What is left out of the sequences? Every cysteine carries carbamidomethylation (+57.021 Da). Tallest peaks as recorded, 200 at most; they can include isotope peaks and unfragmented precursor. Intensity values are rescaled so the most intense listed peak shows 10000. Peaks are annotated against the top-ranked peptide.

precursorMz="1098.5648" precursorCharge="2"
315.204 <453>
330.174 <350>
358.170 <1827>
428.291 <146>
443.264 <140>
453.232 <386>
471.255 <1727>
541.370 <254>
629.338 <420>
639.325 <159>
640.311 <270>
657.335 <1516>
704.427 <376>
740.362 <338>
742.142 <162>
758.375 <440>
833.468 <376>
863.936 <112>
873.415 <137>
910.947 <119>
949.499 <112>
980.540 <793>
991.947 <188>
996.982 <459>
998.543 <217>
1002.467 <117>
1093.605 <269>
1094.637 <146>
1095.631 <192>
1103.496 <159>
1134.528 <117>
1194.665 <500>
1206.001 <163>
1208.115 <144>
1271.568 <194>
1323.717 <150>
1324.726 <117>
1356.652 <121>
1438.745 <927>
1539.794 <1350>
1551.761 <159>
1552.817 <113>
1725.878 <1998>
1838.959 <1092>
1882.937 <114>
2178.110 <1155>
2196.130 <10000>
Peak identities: y3 = 315.204, a4 = 330.174, b4 = 358.170, y4 = 428.291, a5 = 443.264, b5 = 471.255, y5 = 541.370, a6 = 629.338, b6-H2O = 639.325, b6-NH3 = 640.311, b6 = 657.335, y6 = 704.427, b7-H2O = 740.362, b7 = 758.375, y7 = 833.468, b8 = 873.415, y8 = 980.540, b9 = 1002.467, b10 = 1103.496, y10 = 1194.665, y11 = 1323.717, y11 M+1 = 1324.726, y12 = 1438.745, y13 = 1539.794, y14 = 1725.878, y15 = 1838.959, precursor = 2196.130
What it could be:
1) NSGVIWTDETLFEYLLAPK	99%
Modified residues: none
Theoretical neutral mass: 2195.1150 Da
Cleavages seen: 13 of 18
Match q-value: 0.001
From protein: Cytochrome c domain-containing protein (P43SY_006607, A0AAD5Q591)
Position in protein: 61-79
Precursor neutral mass: 2195.115 Da

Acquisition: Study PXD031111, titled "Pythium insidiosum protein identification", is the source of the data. The biological source of the sample is Pythium sp. PV So7. Sample conditions: strain: Pi-S; material: cell-free culture filtrate; medium: Sabouraud dextrose broth; time: 7 days; treatment: 25 °C (ambient temperature). The protein sample was treated with trypsin for digestion. Recorded on Bruker Daltonics micrOTOF series.